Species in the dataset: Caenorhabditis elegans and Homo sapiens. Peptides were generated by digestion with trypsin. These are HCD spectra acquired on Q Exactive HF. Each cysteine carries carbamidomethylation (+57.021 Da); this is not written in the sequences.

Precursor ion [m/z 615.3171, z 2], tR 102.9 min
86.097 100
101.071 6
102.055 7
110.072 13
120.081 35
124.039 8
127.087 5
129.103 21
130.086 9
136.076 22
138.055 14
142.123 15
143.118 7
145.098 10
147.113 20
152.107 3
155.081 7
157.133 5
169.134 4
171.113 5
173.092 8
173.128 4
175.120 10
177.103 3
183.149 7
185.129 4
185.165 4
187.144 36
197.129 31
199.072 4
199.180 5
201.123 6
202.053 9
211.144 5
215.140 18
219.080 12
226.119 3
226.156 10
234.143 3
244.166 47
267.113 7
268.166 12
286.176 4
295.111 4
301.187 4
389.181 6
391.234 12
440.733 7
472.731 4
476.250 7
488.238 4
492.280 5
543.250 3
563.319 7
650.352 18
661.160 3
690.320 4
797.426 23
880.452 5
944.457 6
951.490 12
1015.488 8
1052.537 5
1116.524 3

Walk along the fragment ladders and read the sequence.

The precursor m/z of 615.3171 at charge 2+ translates to a neutral mass of 1228.620 Da.

Starting from water plus a proton (19.018), the y series reads from the C-terminus:
y1 147.113: +128.095 = K
y2 244.166: +97.053 = P
y3 391.234: +147.068 = F
y4 492.280: +101.046 = T
y5 563.319: +71.039 = A
y6 650.352: +87.033 = S
y7 797.426: +147.074 = F
y8 944.457: +147.031 = M(+15.99)
y9 1015.488: +71.031 = A
MH+ - last y ion: 214.14 = a gap that could be L/I + T

b series (read from the N-terminus; start 1.007, a proton):
b2 215.140: +214.133 = a gap that could be L/I + T
b3 286.176: +71.036 = A

Sequence with mass gaps: [gap 214.133]AM[+15.9949]FSATFPK.

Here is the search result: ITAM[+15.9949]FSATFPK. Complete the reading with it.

214.133: IT, 214.132 by calculation
Total: 1228.616 Da calculated, 1228.620 Da from the precursor.

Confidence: very strong
Peak assignments: 86.097 [imm. L/I], 120.081 [imm. F], 129.103 [y1-H2O], 130.086 [y1-NH3], 145.098 [int TA-CO], 147.113 [y1], 155.081 [int TA-H2O], 173.092 [int TA], 187.144 [a2], 197.129 [b2-H2O], 215.140 [b2], 219.080 [int AM[+15.9949]], 226.156 [y2-H2O], 244.166 [y2], 268.166 [b3-H2O], 286.176 [b3], 295.111 [int M[+15.9949]F], 391.234 [y3], 440.733 [y8-CH4SO^2], 472.731 [y8^2], 492.280 [y4], 563.319 [y5], 650.352 [y6], 797.426 [y7], 880.452 [y8-CH4SO], 944.457 [y8], 951.490 [y9-CH4SO], 1015.488 [y9], 1052.537 [y10-CH4SO]